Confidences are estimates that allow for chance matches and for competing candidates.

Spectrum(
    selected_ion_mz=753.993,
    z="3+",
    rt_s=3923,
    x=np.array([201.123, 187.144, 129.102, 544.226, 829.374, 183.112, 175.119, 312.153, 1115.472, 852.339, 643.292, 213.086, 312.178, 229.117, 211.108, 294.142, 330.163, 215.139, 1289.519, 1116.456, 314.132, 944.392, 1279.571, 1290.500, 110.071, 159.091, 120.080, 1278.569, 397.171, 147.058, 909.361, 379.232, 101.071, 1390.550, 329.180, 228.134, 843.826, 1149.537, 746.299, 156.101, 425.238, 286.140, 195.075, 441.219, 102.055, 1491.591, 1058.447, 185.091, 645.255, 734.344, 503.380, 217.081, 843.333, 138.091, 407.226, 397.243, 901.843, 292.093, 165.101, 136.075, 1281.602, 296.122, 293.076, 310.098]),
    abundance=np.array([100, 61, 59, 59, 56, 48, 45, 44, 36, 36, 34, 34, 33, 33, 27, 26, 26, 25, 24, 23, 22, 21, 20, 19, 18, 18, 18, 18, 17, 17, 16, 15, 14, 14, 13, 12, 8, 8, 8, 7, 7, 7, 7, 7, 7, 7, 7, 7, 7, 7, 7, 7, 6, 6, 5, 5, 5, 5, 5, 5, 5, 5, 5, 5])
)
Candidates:
1. EVTINPDTTC[Propionamide]GNDWVCEHR - good, 90%
Mods: propionamide on C10 | Theoretical neutral mass: 2258.9685 Da | Matched intensity: 70% | Bond coverage: 16 of 18 | Residues whose order the peaks leave open: E1-V2, P6-D7
Fragment annotation: 102.06 a1, 110.07 immonium H, 159.09 immonium W, 175.12 y1, 185.09 int PD-28, 187.14 int TI-28, 201.12 a2, 211.11 b2-18, 213.09 int PD, 215.14 int TI, 217.08 int DT, 228.13 int IN, 229.12 b2, 296.12 int PDT-18, 312.15 b3-18, 312.18 y2, 314.13 int PDT, 329.18 int TIN, 330.16 b3, 425.24 b4-18, 441.22 y3, 544.23 y4, 643.29 y5, 645.26 y10^2, 746.30 y12^2, 829.37 y6, 843.33 y14-18^2, 843.83 y14-17^2, 852.34 y14^2, 909.36 y15^2, 944.39 y7, 1058.45 y8, 1115.47 y9, 1289.52 y10, 1390.55 y11, 1491.59 y12

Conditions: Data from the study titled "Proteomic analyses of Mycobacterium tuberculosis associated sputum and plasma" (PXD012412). Species listed for the study: Mycobacterium tuberculosis and Homo sapiens. Proteomic survey of sputum and blood plasma from people with active tuberculosis, latent tuberculosis and healthy individuals, aiming to find biomarkers that distinguish infection outcomes. Proteins digested by filter-aided sample preparation (FASP) with trypsin; shotgun LC-MS/MS on an Ultimate 3000 nano-LC coupled to a Q Exactive mass spectrometer, data-dependent acquisition. Recorded for this sample: extract: FASP tryptic digest. The sample was digested using trypsin. The instrument in this experiment was Q Exactive; ions were fragmented by HCD.